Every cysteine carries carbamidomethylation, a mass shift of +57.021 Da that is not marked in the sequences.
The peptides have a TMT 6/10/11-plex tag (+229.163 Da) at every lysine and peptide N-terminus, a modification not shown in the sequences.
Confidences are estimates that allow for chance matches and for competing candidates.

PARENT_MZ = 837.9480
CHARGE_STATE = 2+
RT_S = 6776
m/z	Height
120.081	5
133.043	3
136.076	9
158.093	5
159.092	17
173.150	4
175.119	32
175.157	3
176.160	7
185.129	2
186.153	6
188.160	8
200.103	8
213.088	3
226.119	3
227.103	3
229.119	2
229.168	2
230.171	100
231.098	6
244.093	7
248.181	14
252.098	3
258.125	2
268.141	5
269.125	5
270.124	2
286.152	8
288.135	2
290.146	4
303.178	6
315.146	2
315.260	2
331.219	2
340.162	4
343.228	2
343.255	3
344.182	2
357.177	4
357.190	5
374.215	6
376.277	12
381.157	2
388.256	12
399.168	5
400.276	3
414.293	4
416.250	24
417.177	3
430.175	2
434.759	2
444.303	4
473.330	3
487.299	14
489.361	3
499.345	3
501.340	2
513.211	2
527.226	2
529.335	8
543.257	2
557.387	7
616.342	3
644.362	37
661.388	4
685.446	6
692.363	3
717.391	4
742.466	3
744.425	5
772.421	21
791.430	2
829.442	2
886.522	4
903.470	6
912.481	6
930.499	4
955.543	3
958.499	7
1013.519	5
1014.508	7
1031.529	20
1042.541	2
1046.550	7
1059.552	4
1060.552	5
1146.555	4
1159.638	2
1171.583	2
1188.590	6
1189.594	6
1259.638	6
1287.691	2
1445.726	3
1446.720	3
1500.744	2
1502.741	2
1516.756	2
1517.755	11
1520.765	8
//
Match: WLDQWTELAQR [near certain, 99%]
PTMs: only the fixed ones | Theoretical neutral mass: 1673.8728 Da | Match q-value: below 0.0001 | Protein: Neurofibromin (Nf1, Q04690) | Protein's organism: Mus musculus | Stretches of unproven order: none
Ions assigned: tag ion at 230.171 | b3 at 644.362 | y1 at 175.119 | b1 at 416.250 | b4 at 772.421 | y8 at 1031.529 | Imm-W at 159.092 | y4 at 487.299 | a1 at 388.256 | int(AQ) at 200.103 | b2 at 529.335 | y2-NH3 at 286.152 | b5 at 958.499 | int(DQ) at 244.093 | y8-NH3 at 1014.508 | b7 isotope at 1189.594 | y2 at 303.178 | y7 at 903.470 | y10 at 1259.638 | int(TE) at 231.098 | y3 at 374.215 | b7 at 1188.590 | int(WTE-H2O) at 399.168 | a4 at 744.425 | y8-H2O at 1013.519 | y1-NH3 at 158.093 | y3-NH3 at 357.190 | a5 at 930.499 | y9 at 1146.555 | int(LDQ) at 357.177 | y6 at 717.391 | b6 at 1059.552 | int(WTE) at 417.177 | y5 at 616.342 | int(TE-H2O) at 213.088 | int(WT-H2O) at 270.124 | a2 at 501.340 | int(WT) at 288.135 | int(LD) at 229.119 | int(LDQW) at 543.257 | int(LA) at 185.129 | int(QW) at 315.146 | int(TEL) at 344.182 | int(DQW) at 430.175

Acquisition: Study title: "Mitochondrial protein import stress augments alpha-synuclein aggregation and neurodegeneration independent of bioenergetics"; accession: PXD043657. Source species: Mus musculus. Experimental condition: material: spinal cord, Triton X-100 insoluble fraction; extract: 0.5% Triton X-100 insoluble fraction. The proteins underwent trypsin digestion. Spectrometer: Orbitrap Fusion Lumos.